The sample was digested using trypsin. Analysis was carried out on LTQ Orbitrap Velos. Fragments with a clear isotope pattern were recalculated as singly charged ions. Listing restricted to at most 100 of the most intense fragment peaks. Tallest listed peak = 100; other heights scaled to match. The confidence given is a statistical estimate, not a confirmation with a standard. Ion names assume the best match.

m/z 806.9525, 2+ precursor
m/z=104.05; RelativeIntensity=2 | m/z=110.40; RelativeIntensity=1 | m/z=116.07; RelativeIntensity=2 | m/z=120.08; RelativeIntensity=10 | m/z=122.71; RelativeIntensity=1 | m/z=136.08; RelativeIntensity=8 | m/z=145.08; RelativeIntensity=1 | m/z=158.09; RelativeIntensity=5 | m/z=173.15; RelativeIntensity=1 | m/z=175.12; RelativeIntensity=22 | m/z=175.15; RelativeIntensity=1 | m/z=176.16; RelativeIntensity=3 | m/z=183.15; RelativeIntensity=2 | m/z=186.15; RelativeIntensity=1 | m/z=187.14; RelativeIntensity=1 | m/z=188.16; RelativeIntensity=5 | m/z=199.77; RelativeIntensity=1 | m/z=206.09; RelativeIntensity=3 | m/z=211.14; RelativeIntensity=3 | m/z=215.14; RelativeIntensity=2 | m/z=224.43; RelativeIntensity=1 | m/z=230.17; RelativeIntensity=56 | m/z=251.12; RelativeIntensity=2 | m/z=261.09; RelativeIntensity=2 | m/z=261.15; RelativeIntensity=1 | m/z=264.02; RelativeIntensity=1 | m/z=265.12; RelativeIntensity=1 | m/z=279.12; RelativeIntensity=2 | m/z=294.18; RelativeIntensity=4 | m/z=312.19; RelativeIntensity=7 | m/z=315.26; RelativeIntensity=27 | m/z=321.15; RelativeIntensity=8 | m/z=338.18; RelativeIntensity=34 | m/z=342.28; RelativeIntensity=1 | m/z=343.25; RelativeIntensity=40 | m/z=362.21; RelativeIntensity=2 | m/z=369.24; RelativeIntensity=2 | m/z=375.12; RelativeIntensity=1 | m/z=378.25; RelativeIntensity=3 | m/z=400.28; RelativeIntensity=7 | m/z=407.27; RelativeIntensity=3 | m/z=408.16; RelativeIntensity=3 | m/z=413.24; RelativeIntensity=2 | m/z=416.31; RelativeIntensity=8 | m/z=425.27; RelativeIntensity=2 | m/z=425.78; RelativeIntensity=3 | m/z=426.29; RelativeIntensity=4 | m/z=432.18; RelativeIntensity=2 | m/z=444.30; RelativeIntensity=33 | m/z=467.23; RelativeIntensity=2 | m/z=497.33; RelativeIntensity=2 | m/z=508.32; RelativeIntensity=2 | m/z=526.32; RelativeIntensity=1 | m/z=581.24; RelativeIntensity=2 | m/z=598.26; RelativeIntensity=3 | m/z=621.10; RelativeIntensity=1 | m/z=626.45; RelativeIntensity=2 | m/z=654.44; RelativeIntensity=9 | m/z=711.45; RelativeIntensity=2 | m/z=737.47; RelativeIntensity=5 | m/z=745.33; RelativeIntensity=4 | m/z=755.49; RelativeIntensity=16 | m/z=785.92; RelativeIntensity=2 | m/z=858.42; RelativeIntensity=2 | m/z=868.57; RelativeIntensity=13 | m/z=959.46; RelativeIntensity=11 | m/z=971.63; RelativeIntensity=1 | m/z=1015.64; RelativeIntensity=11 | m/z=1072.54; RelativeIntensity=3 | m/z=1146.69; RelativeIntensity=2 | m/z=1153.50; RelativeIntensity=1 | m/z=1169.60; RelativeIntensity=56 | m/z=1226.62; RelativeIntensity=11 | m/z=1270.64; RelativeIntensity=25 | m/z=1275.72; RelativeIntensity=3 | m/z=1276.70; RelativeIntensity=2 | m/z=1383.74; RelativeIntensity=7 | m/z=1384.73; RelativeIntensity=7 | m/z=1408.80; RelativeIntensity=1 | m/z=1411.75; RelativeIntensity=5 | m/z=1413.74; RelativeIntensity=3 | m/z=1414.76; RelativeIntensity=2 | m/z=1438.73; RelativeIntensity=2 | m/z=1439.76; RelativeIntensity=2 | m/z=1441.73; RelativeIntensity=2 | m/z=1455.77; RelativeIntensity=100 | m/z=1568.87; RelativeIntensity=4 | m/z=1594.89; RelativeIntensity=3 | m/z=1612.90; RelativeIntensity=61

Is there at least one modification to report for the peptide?
Yes. To be listed: a TMT 6/10/11-plex tag on the N-terminus.

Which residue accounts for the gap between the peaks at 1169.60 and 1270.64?
The peaks are 101.04 apart, matching threonine (T) with residue mass 101.05.

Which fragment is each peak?
175.12  y1
338.18  y2
598.26  y4
745.33  y5
858.42  y6
959.46  y7
1169.60  y9
1270.64  y10
343.25  b1
444.30  b2
654.44  b4
755.49  b5
868.57  b6
1015.64  b7
1275.72  b9
158.09  y1-NH3
321.15  y2-NH3
581.24  y4-NH3
426.29  b2-H2O
737.47  b5-H2O
315.26  a1
416.31  a2
626.45  a4
1612.90  precursor
183.15  int. PI-CO
187.14  int. IT-CO
211.14  int. PI
215.14  int. IT
251.12  int. FM-CO
261.09  int. ME
279.12  int. FM
294.18  int. TPI-H2O
312.19  int. TPI
362.21  int. TIF
408.16  int. FME
413.24  int. TPIT
425.27  int. PITI
104.05  imm. M
120.08  imm. F
136.08  imm. Y
230.17  cleaved tag

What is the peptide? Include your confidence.
(+229.16)-LTPITIFMEYR (prob. 0.99)